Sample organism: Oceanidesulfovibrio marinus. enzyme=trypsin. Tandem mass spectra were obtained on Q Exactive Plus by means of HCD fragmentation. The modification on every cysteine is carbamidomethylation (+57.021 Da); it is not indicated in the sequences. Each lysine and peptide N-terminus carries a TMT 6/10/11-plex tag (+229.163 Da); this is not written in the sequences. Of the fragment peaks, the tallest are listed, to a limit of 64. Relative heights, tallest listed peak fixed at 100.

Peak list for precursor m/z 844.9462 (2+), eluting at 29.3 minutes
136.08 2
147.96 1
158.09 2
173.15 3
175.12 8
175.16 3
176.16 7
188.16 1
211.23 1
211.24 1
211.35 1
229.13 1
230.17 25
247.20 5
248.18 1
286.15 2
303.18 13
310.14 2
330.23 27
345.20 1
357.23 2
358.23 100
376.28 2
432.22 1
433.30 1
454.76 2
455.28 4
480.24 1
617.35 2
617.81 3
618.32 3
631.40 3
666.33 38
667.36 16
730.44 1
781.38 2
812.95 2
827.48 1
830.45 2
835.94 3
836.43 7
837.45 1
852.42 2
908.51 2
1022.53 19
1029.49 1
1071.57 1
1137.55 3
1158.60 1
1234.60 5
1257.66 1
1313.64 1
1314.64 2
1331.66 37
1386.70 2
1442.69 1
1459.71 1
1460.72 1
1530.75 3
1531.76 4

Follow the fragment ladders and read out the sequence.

At charge 2+, a precursor m/z of 844.9462 gives a neutral mass of 1687.878 Da.

In the y series, reading runs from the C-terminus and begins at water plus a proton (19.018):
y1 175.12: +156.10 = R
y ion 303.18: +128.06 = tentatively Q, or A + G, order unknown
y ion 432.22: +129.04 = E
y ion 618.32: +186.10 = tentatively S + V, order unknown
y ion 781.38: +163.06 = Y
y ion 852.42: +71.04 = A
y ion 1022.53: +170.11 = tentatively A + V, or G + L/I, order unknown
y ion 1137.55: +115.02 = tentatively D
y ion 1234.60: +97.05 = P
y ion 1331.66: +97.06 = P
The last y ion falls 357.23 short of MH+, which corresponds to Q with the terminal +229.16

b ladder (N-terminus first), start = proton (1.007):
b1 358.23: +357.22 = Q with the terminal +229.16
b2 455.28: +97.05 = P
b4 667.36: +212.08 = tentatively D + P, order unknown
b ion 908.51: +241.15 = tentatively L/I + Q, order unknown
b ion 1071.57: +163.06 = Y
b ion 1158.60: +87.03 = S
b ion 1257.66: +99.06 = V
b ion 1386.70: +129.04 = E
Interval from the last b ion to the full peptide (MH+ less H2O): 284.17 = tentatively Q + R, order unknown

So far the sequence reads QPP[gap 115.02][gap 170.11]AYSVE[gap 128.06]R, with masses in place of the unread parts.

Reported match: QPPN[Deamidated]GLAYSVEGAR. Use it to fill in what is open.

The gap of 115.02 is N[Deamidated], calculated 115.027.
The gap of 170.11 is GL, calculated 170.106.
The gap of 128.06 is GA, calculated 128.059.
Its calculated mass is 1687.873 Da, and the precursor gives 1687.878.

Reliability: 99%
Explained peaks: 136.08 [imm. Y], 158.09 [y1-NH3+], 175.12 [y1+], 229.13 [y2-NH3+], 230.17 [intact tag], 286.15 [y3-NH3+], 303.18 [y3+], 310.14 [internal PPN[Deamidated]], 330.23 [a1+], 358.23 [b1+], 432.22 [y4+], 455.28 [b2+], 480.24 [internal PPN[Deamidated]GL], 617.81 [y12++], 618.32 [y6+], 666.33 [y13++], 667.36 [b4+], 781.38 [y7+], 835.94 [prec-H2O++], 836.43 [prec-NH3++], 852.42 [y8+], 908.51 [b7+], 1022.53 [y10+], 1071.57 [b8+], 1137.55 [y11+], 1158.60 [b9+], 1234.60 [y12+], 1257.66 [b10+], 1313.64 [y13-H2O+], 1314.64 [y13-H2O+ 13C], 1331.66 [y13+], 1386.70 [b11+]